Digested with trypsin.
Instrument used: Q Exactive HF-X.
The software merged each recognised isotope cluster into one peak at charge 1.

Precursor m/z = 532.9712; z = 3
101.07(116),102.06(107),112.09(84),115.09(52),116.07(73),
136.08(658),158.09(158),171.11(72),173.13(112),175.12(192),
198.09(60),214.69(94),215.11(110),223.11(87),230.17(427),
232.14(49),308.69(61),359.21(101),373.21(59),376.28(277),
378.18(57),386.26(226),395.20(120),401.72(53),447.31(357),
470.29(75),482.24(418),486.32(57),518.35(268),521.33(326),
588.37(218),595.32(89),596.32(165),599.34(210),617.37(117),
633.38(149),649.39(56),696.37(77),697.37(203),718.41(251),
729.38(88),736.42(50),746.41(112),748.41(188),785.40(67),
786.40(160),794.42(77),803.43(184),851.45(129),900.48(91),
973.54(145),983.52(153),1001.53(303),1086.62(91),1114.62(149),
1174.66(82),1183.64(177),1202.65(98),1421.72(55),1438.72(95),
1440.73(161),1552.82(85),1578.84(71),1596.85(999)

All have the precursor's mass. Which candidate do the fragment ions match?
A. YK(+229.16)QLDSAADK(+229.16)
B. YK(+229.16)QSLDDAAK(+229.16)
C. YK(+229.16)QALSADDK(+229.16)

Selected: B, YK(+229.16)QSLDDAAK(+229.16).

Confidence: secure
Marked peaks: 101.07 Q immonium; 136.08 Y immonium; 230.17 intact tag; 376.28 y1; 447.31 y2; 518.35 y3; 521.33 b2; 633.38 y4; 649.39 b3; 718.41 b4-H2O; 736.42 b4; 748.41 y5